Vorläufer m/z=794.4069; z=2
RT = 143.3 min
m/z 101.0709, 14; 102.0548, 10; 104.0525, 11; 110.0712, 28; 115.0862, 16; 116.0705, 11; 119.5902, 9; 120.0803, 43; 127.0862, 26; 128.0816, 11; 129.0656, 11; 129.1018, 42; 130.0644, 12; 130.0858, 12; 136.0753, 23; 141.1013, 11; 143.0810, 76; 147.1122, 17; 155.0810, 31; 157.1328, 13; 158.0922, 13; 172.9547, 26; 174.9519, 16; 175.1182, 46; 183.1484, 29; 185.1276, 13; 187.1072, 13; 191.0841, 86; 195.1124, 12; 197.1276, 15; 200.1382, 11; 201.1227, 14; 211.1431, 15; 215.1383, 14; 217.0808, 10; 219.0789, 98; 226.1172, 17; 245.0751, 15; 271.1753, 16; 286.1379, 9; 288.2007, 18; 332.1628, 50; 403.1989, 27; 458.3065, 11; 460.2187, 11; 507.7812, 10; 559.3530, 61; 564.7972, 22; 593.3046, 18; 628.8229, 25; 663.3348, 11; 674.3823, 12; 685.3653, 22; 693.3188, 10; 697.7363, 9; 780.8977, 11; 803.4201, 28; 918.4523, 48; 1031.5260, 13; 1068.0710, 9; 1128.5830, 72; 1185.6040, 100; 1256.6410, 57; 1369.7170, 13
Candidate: SMLAGPLDEDTGIIR [0.99]
Mods: none | Chemical formula: C67H114N18O24S | Monoisotopic mass: 1586.7974 Da | Share of listed intensity explained: 68% | Backbone bonds with an ion: 12 of 14 | Measured neutral mass: 1586.799 Da | Order not fixed by the main ion series: S1-M2, G12-I13
Fragment ions: 101.0709 -> int. AG-28, 102.0548 -> immonium E, 104.0525 -> immonium M, 127.0862 -> int. GP-28, 129.0656 -> int. AG, 155.0810 -> int. GP, 157.1328 -> int. LA-28, 158.0922 -> y1-17, 175.1182 -> y1, 183.1484 -> int. PL-28, 185.1276 -> int. LA, 191.0841 -> a2, 211.1431 -> int. PL, 217.0808 -> int. DT, 219.0789 -> b2, 226.1172 -> int. AGP, 245.0751 -> int. DE, 271.1753 -> y2-17, 288.2007 -> y2, 332.1628 -> b3, 403.1989 -> b4, 458.3065 -> y4, 460.2187 -> b5, 559.3530 -> y5, 564.7972 -> y10(2+), 593.3046 -> y11(2+), 628.8229 -> y12(2+), 674.3823 -> y6, 685.3653 -> y13(2+), 803.4201 -> y7, 918.4523 -> y8, 1031.5260 -> y9, 1128.5830 -> y10, 1185.6040 -> y11, 1256.6410 -> y12, 1369.7170 -> y13

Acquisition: Organism: Brugia malayi. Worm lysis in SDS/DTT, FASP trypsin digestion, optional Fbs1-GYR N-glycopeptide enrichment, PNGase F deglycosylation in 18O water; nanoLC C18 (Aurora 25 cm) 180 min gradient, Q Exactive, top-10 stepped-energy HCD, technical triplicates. The sample: material: whole worms; time: adult male; treatment: PNGase F deglycosylation in 18O water; extract: total tryptic peptides (no enrichment). The peptides come from proteins digested with trypsin. For these measurements the instrument was Q Exactive.